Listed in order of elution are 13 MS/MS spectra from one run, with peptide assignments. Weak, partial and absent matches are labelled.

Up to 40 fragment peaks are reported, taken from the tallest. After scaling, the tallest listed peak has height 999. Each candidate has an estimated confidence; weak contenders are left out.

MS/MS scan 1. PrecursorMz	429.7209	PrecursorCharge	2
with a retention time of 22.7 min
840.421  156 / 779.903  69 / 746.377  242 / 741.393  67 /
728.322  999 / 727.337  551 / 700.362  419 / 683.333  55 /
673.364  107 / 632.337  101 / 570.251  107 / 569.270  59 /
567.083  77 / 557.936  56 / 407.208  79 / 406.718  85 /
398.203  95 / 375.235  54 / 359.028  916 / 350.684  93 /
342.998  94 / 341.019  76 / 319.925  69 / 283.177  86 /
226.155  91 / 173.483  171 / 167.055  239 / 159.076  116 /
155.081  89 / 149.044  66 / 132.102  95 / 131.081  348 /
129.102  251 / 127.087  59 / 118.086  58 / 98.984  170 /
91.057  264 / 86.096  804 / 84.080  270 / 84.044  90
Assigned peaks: nothing assigned
Possible peptides: no confident match

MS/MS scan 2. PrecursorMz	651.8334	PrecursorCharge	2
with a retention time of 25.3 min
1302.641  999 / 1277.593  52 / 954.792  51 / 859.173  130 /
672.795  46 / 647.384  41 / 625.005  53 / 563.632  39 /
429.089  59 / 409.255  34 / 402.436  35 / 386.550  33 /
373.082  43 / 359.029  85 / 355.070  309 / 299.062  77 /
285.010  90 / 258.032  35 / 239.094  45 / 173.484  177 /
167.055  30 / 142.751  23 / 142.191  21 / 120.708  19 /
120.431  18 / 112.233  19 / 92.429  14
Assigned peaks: nothing assigned
Possible peptides: none found

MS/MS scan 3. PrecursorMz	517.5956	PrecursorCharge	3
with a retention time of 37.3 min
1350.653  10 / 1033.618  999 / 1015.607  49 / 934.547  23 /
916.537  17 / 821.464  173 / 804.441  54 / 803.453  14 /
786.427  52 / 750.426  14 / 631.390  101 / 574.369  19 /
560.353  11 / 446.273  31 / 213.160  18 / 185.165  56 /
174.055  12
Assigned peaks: nothing assigned
Possible peptides: unknown

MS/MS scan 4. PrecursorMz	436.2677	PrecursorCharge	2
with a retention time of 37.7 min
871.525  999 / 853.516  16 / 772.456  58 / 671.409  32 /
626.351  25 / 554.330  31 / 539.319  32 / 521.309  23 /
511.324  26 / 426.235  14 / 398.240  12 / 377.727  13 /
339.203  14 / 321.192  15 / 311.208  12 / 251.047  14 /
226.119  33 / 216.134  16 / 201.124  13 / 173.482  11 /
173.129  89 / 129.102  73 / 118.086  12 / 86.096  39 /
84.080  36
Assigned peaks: nothing assigned
Possible peptides: no confident match

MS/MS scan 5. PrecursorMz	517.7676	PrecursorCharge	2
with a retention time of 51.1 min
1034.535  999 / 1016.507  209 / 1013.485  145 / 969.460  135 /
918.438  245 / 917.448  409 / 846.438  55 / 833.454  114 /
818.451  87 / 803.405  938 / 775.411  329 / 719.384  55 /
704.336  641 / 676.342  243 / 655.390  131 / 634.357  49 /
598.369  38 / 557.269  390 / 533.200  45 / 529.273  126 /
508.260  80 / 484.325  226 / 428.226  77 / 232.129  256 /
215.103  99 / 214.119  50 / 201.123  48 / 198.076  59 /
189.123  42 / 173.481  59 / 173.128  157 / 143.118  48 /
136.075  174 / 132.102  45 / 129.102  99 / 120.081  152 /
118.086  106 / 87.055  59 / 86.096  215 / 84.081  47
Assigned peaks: nothing assigned
Possible peptides: none found
Several fragments fit a peptide of similar m/z: RAAEEFVNV, charge 2, m/z 517.77; its peaks: y(1) 118.09, y(2) 232.13, b(4) 428.23, b(5) 557.27, b(6) 704.34, b(7) 803.41, b(8) 917.45

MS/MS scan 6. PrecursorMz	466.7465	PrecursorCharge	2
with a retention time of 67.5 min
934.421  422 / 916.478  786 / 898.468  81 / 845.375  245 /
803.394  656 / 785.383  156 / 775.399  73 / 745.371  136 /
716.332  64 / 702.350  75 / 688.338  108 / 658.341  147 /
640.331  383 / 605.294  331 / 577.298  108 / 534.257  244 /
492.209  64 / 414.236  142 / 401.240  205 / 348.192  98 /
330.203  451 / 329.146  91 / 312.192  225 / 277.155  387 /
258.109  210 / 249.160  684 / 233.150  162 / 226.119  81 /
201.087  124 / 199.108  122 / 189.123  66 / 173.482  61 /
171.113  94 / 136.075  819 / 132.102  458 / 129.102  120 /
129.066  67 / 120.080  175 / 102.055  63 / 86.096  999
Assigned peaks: nothing assigned
Possible peptides: unknown

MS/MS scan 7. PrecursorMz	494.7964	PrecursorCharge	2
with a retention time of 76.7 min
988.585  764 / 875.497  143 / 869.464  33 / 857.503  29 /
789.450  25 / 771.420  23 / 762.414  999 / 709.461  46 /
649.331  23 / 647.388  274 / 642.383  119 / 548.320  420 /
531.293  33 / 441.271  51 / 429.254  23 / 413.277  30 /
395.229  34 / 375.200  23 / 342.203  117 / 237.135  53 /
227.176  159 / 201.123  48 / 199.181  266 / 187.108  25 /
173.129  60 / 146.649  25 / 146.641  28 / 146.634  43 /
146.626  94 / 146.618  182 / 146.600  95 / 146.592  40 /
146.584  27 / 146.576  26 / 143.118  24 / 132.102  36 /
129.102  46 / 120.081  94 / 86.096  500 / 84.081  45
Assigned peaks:
132.10  y(1) +L
548.32  y(4) +PRY
647.39  y(5) +V
762.41  y(6) +D
875.50  y(7) +L
227.18  b(2) +LL
342.20  b(3) +D
441.27  b(4) +V
531.29  y(4)-NH3
199.18  a(2)
413.28  a(4)
988.59  p
86.10  imm. L/I
Possible peptides:
1. LLDVPRYL (strong, 95%)
Calculated mass: 987.5753 Da; Precursor mass error: +3.0 ppm

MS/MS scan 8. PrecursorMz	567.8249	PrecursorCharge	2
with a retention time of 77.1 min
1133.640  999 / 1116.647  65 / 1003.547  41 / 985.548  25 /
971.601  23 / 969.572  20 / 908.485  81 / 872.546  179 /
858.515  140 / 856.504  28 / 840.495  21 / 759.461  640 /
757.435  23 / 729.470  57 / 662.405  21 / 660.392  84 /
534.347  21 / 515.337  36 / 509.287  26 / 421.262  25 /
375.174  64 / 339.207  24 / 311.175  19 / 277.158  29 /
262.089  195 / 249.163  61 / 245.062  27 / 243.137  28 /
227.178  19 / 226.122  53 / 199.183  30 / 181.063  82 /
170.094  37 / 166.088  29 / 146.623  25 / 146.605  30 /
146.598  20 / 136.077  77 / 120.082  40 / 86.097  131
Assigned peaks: nothing assigned
Possible peptides: no confident match

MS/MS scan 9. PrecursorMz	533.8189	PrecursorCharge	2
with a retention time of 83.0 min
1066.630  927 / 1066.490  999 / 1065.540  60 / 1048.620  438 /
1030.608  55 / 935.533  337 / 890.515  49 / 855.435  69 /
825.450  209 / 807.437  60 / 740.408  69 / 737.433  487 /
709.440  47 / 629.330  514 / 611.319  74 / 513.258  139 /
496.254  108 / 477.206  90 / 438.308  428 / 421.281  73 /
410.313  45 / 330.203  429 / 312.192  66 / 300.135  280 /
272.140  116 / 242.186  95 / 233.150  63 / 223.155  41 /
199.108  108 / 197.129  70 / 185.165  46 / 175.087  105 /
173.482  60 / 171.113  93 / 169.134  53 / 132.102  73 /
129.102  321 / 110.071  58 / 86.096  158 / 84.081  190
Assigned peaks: nothing assigned
Possible peptides: no confident match

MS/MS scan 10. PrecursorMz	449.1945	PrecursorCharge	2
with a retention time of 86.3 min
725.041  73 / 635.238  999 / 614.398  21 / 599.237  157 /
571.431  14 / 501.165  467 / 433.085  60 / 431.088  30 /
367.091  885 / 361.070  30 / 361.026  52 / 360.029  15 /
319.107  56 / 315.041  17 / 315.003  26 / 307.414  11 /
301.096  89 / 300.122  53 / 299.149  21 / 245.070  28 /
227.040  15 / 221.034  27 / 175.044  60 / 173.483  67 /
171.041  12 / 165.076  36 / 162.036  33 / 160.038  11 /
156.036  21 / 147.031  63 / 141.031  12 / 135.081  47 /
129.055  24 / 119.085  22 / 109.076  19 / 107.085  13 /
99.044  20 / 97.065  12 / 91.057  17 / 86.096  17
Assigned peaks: nothing assigned
Possible peptides: no confident match

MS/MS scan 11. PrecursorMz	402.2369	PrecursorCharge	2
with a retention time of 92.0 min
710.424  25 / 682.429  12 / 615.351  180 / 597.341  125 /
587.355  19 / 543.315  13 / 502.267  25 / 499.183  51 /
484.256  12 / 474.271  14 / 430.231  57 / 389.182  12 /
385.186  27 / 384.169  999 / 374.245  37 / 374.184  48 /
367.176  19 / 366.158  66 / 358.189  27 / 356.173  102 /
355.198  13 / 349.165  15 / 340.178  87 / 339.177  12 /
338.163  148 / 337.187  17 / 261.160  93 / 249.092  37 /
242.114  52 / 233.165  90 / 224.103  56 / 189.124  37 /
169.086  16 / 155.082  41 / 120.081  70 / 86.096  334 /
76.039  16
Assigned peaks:
76.04  y(1) +G
189.12  y(2) +L
430.23  y(5) +PGS
543.32  y(6) +L
261.16  b(2) +FL
374.25  b(3) +L
615.35  b(6) +PGS
597.34  b(6)-H2O
710.42  b(7)-H2O
233.17  a(2)
587.36  a(6)
224.10  internal PGS-H2O
242.11  internal PGS
355.20  internal LPGS
86.10  imm. L/I
120.08  imm. F
Possible peptides:
1. FLLPGSLG (moderate, 80%)

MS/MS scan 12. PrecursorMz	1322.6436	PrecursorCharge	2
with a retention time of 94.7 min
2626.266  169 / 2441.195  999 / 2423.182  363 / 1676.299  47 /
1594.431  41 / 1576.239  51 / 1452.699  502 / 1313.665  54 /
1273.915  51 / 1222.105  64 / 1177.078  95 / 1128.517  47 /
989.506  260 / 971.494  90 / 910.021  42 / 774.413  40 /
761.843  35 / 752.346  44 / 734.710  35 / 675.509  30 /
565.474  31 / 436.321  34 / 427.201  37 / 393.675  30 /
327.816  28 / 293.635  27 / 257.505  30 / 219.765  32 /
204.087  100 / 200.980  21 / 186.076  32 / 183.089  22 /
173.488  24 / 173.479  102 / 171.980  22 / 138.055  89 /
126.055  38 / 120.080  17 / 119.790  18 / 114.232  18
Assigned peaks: nothing assigned
Possible peptides: none found

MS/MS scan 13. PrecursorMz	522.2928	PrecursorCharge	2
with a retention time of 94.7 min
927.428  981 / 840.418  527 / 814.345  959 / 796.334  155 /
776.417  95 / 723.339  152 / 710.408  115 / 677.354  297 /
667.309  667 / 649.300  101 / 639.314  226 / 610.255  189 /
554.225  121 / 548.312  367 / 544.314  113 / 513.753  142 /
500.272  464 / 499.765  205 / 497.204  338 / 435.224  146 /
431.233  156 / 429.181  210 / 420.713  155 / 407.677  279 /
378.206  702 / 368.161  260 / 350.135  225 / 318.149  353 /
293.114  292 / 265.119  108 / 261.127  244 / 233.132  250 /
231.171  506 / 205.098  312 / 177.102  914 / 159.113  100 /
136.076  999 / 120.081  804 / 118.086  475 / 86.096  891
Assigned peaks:
500.27  y(5)
710.41  y(7) +PL
431.23  b(4)
544.31  b(5) +L
159.11  a(2)
86.10  imm. L/I
120.08  imm. F
Possible peptides:
1. SVFPLPPSSI (weak, 55%)
Likely co-fragmented peptide: GFYEGIM(ox)LV, charge 2, m/z 522.76; its peaks: y(1) 118.09, b(2) 205.10, y(2) 231.17, b(3) 368.16, y(3) 378.21, b(4) 497.20, y(5) 548.31, b(5) 554.23, b(6) 667.31, y(6) 677.35, b(7) 814.35, y(7) 840.42, b(8) 927.43

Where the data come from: The sample comes from Homo sapiens. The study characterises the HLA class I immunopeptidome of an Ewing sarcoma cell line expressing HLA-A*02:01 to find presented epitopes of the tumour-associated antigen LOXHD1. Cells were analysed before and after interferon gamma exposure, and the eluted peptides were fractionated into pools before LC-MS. Experimental condition: run type: fraction series; strain: SK-N-MC expressing HLA-A*02:01; material: cells; health: Ewing sarcoma; treatment: untreated; extract: HLA class I peptides (bb7.2 immunoprecipitation); fraction: 8. Enzyme field: none; sample not digested. Data acquired on Orbitrap Fusion.